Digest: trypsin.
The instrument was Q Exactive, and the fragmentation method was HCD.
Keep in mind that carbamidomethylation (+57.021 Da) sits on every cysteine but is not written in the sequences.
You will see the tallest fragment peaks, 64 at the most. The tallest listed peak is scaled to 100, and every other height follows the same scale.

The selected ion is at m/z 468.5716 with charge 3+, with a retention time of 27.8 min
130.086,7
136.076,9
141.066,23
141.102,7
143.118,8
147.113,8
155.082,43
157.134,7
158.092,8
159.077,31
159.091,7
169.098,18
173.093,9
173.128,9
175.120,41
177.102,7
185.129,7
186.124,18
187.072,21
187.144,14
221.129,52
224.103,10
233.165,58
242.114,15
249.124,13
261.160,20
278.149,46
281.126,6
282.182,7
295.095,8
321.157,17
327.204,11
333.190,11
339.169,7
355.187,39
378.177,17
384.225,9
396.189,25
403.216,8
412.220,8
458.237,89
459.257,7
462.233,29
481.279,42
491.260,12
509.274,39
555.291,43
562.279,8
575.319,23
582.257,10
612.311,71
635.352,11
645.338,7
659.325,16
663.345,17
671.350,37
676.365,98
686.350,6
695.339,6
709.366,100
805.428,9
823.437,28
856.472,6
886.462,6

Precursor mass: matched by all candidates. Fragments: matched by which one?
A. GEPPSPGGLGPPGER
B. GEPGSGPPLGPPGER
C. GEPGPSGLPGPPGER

Option C. Count the b and y ions that match: 6 for A, 7 for B and 10 for C.

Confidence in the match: very strong, 99%
Peak identities:
y1-NH3	158.092
a2	159.077
y1	175.120
b2	187.072
GPS-H2O internal	224.103
GPS internal	242.114
y5 2+	278.149
PGPS internal	339.169
y7 2+	355.187
PGPSG internal	396.189
y8-NH3 2+	403.216
y4	458.237
PGPSGL internal	509.274
y5	555.291
b7	582.257
y6	612.311
b8	695.339
y7	709.366
y8-NH3	805.428